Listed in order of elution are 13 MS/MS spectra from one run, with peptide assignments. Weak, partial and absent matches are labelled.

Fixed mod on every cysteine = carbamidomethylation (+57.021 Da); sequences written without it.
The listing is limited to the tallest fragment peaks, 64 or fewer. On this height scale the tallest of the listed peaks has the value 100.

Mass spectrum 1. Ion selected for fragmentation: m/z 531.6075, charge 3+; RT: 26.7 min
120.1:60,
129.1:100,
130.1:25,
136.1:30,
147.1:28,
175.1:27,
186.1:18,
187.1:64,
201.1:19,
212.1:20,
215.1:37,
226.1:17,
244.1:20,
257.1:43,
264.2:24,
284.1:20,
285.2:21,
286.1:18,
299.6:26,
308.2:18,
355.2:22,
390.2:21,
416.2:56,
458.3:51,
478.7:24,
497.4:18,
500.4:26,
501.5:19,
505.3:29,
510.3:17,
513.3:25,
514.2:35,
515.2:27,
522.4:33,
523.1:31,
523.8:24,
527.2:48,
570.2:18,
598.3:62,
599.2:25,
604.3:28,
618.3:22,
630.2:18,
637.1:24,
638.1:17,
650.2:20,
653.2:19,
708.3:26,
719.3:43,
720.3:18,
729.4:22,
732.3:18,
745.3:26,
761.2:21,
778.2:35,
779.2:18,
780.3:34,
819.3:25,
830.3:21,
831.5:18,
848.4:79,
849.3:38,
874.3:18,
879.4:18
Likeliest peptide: RQQNAFETLDKDK
ID confidence: firm, 99%
Could also be: nothing close
Matched peaks: 147.1 is y1 +K, 390.2 is y3 +KD, 505.3 is y4 +D, 618.3 is y5 +L, 719.3 is y6 +T, 848.4 is y7 +E, 285.2 is b2 +RQ, 527.2 is b4 +QN, 264.2 is b4^2, 598.3 is b5 +A, 299.6 is b5^2, 745.3 is b6 +F, 874.3 is b7 +E, 244.1 is y2-H2O, 257.1 is a2, 570.2 is a5, 129.1 is a1 or y1-H2O, 120.1 is Imm-F, 599.2 is b5 isotope, 720.3 is y6 isotope, 849.3 is y7 isotope

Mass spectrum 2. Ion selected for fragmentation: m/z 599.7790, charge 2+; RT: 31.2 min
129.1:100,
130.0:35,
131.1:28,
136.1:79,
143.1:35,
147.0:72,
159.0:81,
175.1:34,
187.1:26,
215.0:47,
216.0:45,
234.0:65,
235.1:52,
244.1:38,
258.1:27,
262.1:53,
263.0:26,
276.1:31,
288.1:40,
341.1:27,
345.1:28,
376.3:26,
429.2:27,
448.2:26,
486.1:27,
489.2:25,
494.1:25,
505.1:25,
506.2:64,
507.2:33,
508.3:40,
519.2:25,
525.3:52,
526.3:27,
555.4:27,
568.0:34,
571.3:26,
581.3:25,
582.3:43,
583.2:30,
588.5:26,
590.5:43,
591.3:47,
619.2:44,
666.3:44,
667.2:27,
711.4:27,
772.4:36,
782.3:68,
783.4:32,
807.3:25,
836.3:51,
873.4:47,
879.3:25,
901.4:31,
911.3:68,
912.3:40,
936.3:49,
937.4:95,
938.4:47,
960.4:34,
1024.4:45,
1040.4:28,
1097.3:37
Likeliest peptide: TGEEYITEEK
ID confidence: firm, 99%
Could also be: nothing close
Matched peaks: 147.0 is y1 +K, 276.1 is y2 +E, 506.2 is y4 +TE, 619.2 is y5 +I, 782.3 is y6 +Y, 911.3 is y7 +E, 1040.4 is y8 +E, 1097.3 is y9 +G, 159.0 is b2 +TG, 288.1 is b3 +E, 129.1 is y1-H2O, 258.1 is y2-H2O, 489.2 is y4-NH3, 590.5 is prec-H2O^2, 136.1 is Imm-Y, 783.4 is y6 isotope, 912.3 is y7 isotope

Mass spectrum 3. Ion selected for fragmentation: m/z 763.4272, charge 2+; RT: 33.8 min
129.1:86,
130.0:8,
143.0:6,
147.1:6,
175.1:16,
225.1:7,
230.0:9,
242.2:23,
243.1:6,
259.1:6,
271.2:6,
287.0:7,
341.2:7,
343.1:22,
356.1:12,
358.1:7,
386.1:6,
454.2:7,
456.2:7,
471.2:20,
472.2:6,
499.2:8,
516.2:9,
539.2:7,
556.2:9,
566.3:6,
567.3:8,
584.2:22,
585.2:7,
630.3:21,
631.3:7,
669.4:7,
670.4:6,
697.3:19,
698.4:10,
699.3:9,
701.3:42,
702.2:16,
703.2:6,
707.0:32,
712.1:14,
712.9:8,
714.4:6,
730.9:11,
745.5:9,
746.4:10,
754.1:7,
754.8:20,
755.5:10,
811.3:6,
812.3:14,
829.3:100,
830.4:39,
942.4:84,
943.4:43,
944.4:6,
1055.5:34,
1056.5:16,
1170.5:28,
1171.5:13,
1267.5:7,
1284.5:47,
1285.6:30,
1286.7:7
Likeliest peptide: LKNDLIQANNQVR
ID confidence: firm, 99%
Could also be: nothing close
Matched peaks: 175.1 is y1 +R, 516.2 is y4 +NQV, 630.3 is y5 +N, 701.3 is y6 +A, 829.3 is y7 +Q, 942.4 is y8 +I, 1055.5 is y9 +L, 1170.5 is y10 +D, 1284.5 is y11 +N, 707.0 is y12^2 +K, 242.2 is b2 +LK, 356.1 is b3 +N, 471.2 is b4 +D, 584.2 is b5 +L, 697.3 is b6 +I, 499.2 is y4-NH3, 811.3 is y7-H2O, 812.3 is y7-NH3, 1267.5 is y11-NH3, 225.1 is b2-NH3, 454.2 is b4-NH3, 566.3 is b5-H2O, 567.3 is b5-NH3, 556.2 is a5, 669.4 is a6, 472.2 is b4 isotope, 585.2 is b5 isotope, 631.3 is y5 isotope, 698.4 is b6 isotope, 702.2 is y6 isotope, 830.4 is y7 isotope, 943.4 is y8 isotope, 1056.5 is y9 isotope, 1171.5 is y10 isotope, 1285.6 is y11 isotope

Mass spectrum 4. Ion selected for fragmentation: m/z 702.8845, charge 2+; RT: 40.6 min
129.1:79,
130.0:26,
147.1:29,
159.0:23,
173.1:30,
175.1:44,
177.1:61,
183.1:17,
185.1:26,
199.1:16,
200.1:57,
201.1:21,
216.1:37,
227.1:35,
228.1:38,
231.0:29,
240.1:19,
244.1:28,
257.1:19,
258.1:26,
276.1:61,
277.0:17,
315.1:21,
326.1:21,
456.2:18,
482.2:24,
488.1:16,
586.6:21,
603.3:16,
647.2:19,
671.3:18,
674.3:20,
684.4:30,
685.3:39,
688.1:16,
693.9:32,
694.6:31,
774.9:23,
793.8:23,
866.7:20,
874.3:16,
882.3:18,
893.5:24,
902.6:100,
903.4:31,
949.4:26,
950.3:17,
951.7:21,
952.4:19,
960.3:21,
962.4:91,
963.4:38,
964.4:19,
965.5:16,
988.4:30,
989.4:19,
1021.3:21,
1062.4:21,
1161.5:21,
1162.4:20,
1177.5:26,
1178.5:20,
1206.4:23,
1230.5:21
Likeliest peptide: SRVIFQQEIER
ID confidence: firm, 99%
Could also be: nothing close
Matched peaks: 175.1 is y1 +R, 674.3 is y5, 949.4 is y7 +FQ, 1062.4 is y8 +I, 1161.5 is y9 +V, 244.1 is b2 +SR, 456.2 is b4 +VI, 603.3 is b5 +F, 988.4 is b8 +QQE, 1230.5 is b10 +IE, 227.1 is b2-NH3, 326.1 is b3-NH3, 216.1 is a2, 315.1 is a3, 693.9 is prec-H2O^2, 950.3 is y7 isotope, 989.4 is b8 isotope

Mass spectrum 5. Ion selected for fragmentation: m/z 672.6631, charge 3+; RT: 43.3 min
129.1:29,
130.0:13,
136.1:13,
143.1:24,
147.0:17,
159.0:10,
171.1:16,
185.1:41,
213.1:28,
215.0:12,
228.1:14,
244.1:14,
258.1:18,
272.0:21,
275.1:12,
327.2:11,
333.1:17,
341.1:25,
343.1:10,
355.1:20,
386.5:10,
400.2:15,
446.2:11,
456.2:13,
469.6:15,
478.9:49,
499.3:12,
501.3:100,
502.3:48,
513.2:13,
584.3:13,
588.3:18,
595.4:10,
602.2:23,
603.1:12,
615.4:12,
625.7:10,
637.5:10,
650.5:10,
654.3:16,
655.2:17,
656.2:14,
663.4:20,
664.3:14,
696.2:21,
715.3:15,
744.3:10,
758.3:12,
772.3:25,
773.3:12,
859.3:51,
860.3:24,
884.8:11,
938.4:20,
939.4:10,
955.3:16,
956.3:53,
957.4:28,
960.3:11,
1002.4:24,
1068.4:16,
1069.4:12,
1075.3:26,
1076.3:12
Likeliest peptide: IVQDGVCSGGSPSGLTPEQK
ID confidence: firm, 99%
Could also be: nothing close
Matched peaks: 147.0 is y1 +K, 275.1 is y2 +Q, 501.3 is y4 +PE, 602.2 is y5 +T, 715.3 is y6 +L, 956.3 is y9 +PSG, 478.9 is y9^2, 213.1 is b2 +IV, 341.1 is b3 +Q, 456.2 is b4 +D, 513.2 is b5 +G, 758.3 is b16^2, 938.4 is y9-H2O, 185.1 is a2, 772.3 is y7 or b7, 859.3 is y8 or b8, 603.1 is y5 isotope, 939.4 is y9-H2O isotope, 957.4 is y9 isotope

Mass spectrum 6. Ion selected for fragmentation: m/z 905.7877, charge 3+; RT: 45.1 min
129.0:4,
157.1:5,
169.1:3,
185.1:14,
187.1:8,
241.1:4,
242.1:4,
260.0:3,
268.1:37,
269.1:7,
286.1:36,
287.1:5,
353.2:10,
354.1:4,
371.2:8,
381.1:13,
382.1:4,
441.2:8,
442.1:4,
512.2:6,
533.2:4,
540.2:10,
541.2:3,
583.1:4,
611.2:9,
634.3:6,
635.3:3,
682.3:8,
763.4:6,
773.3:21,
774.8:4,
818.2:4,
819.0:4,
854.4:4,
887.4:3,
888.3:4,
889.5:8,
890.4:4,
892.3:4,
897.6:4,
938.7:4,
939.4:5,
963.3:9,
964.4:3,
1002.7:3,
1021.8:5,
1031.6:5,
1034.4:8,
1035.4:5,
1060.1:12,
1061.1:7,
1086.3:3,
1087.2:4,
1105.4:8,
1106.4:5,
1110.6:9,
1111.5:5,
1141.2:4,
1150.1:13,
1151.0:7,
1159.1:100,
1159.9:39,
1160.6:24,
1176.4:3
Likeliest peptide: LATIPTGGGAVAASGGSGGGAAAAEETKEEK
ID confidence: firm, 99%
Could also be: nothing close
Matched peaks: 533.2 is y4, 634.3 is y5 +T, 763.4 is y6 +E, 892.3 is y7 +E, 963.3 is y8 +A, 1034.4 is y9 +A, 1105.4 is y10 +A, 1176.4 is y11 +A, 774.8 is y17^2, 818.2 is y18^2 +S, 889.5 is y20^2 +AA, 1031.6 is y24^2, 1060.1 is y25^2 +G, 1110.6 is y26^2 +T, 1159.1 is y27^2 +P, 773.3 is y27^3, 185.1 is b2 +LA, 286.1 is b3 +T, 129.0 is y1-H2O, 1150.1 is y27-H2O^2, 268.1 is b3-H2O, 381.1 is b4-H2O, 157.1 is a2, 371.2 is a4, 682.3 is y24-H2O^3 or y24-NH3^3, 964.4 is y8 isotope, 1035.4 is y9 isotope, 1106.4 is y10 isotope

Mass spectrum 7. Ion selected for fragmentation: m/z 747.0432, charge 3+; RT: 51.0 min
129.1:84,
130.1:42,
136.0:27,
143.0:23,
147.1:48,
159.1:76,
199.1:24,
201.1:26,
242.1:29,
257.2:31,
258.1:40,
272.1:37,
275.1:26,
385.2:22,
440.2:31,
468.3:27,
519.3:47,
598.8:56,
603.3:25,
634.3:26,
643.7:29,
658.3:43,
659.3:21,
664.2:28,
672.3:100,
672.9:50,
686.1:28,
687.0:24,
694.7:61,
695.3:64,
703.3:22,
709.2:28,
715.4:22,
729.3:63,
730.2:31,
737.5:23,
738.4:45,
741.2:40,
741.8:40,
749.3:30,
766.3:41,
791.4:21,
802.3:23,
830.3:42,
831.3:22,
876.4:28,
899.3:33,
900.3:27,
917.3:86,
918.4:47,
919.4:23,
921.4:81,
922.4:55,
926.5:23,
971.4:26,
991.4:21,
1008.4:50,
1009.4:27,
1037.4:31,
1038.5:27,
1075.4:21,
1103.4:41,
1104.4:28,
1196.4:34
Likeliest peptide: DRLASDATSWQNKYNTLQK
ID confidence: firm, 99%
Could also be: nothing close
Matched peaks: 147.1 is y1 +K, 275.1 is y2 +Q, 603.3 is y5 +NTL, 766.3 is y6 +Y, 1008.4 is y8 +NK, 791.4 is y13^2, 385.2 is b3 +DRL, 658.3 is b6 +ASD, 729.3 is b7 +A, 830.3 is b8 +T, 917.3 is b9 +S, 1103.4 is b10 +W, 737.5 is b13^2 +QNK, 926.5 is b16^2 +YNT, 749.3 is y6-NH3, 991.4 is y8-NH3, 664.2 is b12-H2O^2, 802.3 is a8, 272.1 is b2 or b5^2, 876.4 is y7-H2O or b15^2, 741.2 is prec-H2O^3, 136.0 is Imm-Y, 159.1 is Imm-W, 659.3 is b6 isotope, 730.2 is b7 isotope, 831.3 is b8 isotope, 918.4 is b9 isotope, 1009.4 is y8 isotope, 1104.4 is b10 isotope

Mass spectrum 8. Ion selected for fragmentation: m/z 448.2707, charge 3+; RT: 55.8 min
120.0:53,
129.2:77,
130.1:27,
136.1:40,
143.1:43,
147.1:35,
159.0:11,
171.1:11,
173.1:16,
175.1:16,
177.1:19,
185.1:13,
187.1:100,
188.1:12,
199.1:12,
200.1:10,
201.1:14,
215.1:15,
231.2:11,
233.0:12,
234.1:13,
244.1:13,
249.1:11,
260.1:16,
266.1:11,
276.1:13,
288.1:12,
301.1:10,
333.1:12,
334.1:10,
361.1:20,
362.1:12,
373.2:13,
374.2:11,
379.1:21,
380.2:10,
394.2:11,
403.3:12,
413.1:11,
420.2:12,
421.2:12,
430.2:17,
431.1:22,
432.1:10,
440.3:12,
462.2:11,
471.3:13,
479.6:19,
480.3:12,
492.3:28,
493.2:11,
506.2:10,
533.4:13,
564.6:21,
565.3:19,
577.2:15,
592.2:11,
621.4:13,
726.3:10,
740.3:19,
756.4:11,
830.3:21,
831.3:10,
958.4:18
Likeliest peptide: TLGIKDDNILLK
ID confidence: firm, 99%
Could also be: nothing close
Matched peaks: 147.1 is y1 +K, 260.1 is y2 +L, 373.2 is y3 +L, 830.3 is y7, 958.4 is y8 +K, 621.4 is y11^2 +LGI, 215.1 is b2 +TL, 129.2 is y1-H2O, 187.1 is a2, 831.3 is y7 isotope

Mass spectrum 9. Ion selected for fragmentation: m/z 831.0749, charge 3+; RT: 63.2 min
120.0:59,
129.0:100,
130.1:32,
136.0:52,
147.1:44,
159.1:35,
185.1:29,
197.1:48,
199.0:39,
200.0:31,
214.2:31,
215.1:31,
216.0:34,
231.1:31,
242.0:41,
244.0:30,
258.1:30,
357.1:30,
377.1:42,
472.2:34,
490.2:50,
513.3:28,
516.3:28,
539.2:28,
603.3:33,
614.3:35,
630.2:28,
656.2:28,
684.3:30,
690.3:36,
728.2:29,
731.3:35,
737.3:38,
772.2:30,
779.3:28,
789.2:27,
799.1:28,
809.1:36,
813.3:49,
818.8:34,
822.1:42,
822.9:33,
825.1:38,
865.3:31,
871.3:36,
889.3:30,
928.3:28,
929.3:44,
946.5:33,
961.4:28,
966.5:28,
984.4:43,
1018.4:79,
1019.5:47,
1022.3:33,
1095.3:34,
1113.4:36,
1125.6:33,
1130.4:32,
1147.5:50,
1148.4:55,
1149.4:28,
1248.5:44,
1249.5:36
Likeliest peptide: QLDESKADNELTEGETQILTEK
ID confidence: firm, 99%
Could also be: nothing close
Matched peaks: 147.1 is y1 +K, 377.1 is y3 +TE, 490.2 is y4 +L, 603.3 is y5 +I, 731.3 is y6 +Q, 961.4 is y8 +ET, 1018.4 is y9 +G, 1147.5 is y10 +E, 1248.5 is y11 +T, 1125.6 is y20^2, 242.0 is b2 +QL, 357.1 is b3 +D, 244.0 is b4^2 +E, 772.2 is b7 +SKA, 1130.4 is b10 +DNE, 737.3 is b13^2 +LTE, 129.0 is y1-H2O, 728.2 is b13-H2O^2, 825.1 is prec-H2O^3, 1019.5 is y9 isotope, 1249.5 is y11 isotope

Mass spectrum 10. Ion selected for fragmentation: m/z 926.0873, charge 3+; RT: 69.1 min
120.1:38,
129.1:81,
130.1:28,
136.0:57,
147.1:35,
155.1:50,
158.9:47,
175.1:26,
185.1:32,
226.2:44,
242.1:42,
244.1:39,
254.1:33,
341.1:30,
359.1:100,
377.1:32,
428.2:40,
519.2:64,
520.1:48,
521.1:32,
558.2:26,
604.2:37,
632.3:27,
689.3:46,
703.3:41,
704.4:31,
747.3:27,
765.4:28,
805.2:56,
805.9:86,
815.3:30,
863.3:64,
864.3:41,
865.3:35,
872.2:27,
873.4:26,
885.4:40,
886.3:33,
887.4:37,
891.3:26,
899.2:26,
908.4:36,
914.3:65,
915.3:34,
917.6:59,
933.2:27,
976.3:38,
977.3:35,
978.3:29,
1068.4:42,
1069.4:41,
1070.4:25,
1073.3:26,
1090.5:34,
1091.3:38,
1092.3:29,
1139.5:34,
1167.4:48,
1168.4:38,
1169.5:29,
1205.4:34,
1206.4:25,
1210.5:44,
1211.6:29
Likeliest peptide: YFKESCVPGVPSGYDNLCALCPDK
ID confidence: firm, 99%
Could also be: nothing close
Matched peaks: 147.1 is y1 +K, 359.1 is y3 +PD, 519.2 is y4 +C, 632.3 is y5 +L, 703.3 is y6 +A, 863.3 is y7 +C, 976.3 is y8 +L, 1090.5 is y9 +N, 1205.4 is y10 +D, 805.2 is y14^2, 815.3 is b6, 914.3 is b7 +V, 1068.4 is b9 +PG, 1167.4 is b10 +V, 341.1 is y3-H2O, 1073.3 is b19^2 or y9-NH3, 120.1 is Imm-F, 136.0 is Imm-Y, 864.3 is y7 isotope, 915.3 is b7 isotope, 1168.4 is b10 isotope, 1206.4 is y10 isotope

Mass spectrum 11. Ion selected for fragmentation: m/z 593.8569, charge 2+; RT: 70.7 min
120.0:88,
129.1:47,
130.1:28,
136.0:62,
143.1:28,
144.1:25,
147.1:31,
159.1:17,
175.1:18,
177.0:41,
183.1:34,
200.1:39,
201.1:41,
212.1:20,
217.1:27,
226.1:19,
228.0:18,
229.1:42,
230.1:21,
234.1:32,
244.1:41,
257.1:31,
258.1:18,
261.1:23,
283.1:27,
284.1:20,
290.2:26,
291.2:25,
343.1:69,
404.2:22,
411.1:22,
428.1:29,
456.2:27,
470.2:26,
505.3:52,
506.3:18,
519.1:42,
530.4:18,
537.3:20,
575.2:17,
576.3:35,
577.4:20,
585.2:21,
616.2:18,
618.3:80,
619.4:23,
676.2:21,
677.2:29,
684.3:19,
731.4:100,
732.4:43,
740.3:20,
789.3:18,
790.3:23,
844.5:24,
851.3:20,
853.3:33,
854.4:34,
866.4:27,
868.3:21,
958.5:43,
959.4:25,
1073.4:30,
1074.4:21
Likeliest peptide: LDNLLITLGSK
ID confidence: firm, 99%
Could also be: nothing close
Matched peaks: 147.1 is y1 +K, 234.1 is y2 +S, 291.2 is y3 +G, 404.2 is y4 +L, 505.3 is y5 +T, 618.3 is y6 +I, 731.4 is y7 +L, 844.5 is y8 +L, 958.5 is y9 +N, 1073.4 is y10 +D, 537.3 is y10^2, 229.1 is b2 +LD, 343.1 is b3 +N, 456.2 is b4 +L, 129.1 is y1-H2O, 217.1 is y2-NH3, 201.1 is a2, 428.1 is a4, 506.3 is y5 isotope, 619.4 is y6 isotope, 732.4 is y7 isotope, 959.4 is y9 isotope, 1074.4 is y10 isotope

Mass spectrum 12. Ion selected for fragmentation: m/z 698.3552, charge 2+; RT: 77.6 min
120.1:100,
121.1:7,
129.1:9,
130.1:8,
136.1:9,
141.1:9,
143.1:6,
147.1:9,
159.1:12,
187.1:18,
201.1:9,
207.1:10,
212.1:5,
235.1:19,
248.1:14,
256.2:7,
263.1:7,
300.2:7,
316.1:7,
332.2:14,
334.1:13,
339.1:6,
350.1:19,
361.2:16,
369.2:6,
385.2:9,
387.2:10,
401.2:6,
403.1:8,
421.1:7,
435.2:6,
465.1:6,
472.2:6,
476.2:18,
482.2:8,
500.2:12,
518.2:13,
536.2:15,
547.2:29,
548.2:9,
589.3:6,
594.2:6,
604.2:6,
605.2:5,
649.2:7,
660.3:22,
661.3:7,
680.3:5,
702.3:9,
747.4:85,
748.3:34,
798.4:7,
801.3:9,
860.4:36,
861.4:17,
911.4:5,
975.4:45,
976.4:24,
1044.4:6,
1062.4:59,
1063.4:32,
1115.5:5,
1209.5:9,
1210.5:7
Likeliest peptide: ADFSDISIADLTK
ID confidence: firm, 99%
Could also be: nothing close
Matched peaks: 147.1 is y1 +K, 248.1 is y2 +T, 361.2 is y3 +L, 476.2 is y4 +D, 547.2 is y5 +A, 660.3 is y6 +I, 747.4 is y7 +S, 860.4 is y8 +I, 975.4 is y9 +D, 1062.4 is y10 +S, 1209.5 is y11 +F, 187.1 is b2 +AD, 334.1 is b3 +F, 421.1 is b4 +S, 536.2 is b5 +D, 649.2 is b6 +I, 1044.4 is y10-H2O, 316.1 is b3-H2O, 403.1 is b4-H2O, 518.2 is b5-H2O, 159.1 is a2, 120.1 is Imm-F, 548.2 is y5 isotope, 661.3 is y6 isotope, 748.3 is y7 isotope, 861.4 is y8 isotope, 976.4 is y9 isotope, 1063.4 is y10 isotope, 1210.5 is y11 isotope

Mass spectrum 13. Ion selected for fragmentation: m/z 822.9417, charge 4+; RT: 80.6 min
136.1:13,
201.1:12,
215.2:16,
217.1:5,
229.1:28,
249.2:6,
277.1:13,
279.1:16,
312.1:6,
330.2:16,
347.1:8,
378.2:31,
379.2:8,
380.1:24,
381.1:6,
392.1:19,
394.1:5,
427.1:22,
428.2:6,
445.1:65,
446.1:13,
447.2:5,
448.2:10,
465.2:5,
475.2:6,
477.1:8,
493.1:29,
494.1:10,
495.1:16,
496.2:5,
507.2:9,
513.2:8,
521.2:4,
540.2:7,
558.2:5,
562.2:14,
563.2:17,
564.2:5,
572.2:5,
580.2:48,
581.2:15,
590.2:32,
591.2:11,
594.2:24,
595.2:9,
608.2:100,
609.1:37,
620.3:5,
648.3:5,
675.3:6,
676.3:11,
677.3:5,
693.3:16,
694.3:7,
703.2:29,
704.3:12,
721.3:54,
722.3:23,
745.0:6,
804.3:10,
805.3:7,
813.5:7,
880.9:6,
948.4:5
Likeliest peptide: LDQAAGKDVLLYQLSEGPPFVVHAPTGPVNR
ID confidence: tentative, 60%
Could also be: none of these - tentative, 40%
Matched peaks: 948.4 is y9, 880.9 is y17^2, 229.1 is b2 +LD, 563.2 is b11^2, 201.1 is a2, 136.1 is Imm-Y

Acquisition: Sample: Exaiptasia diaphana. The study asks how the identity of the dinoflagellate symbiont (native Breviolum minutum versus non-native Symbiodinium microadriaticum or Durusdinium trenchii) shapes the host proteome and metabolome response of the anemone Aiptasia to heat stress. Inoculated anemones were kept at control temperature or ramped to 32 °C, with 5 replicate jars per symbiont and temperature, and the host fraction was analysed. Recorded for this sample: material: host tissue fraction (symbionts removed). Protein digestion was performed with trypsin. How were the spectra acquired? On Orbitrap Fusion Lumos, using HCD. Expect fragment mass errors of up to 0.5 m/z.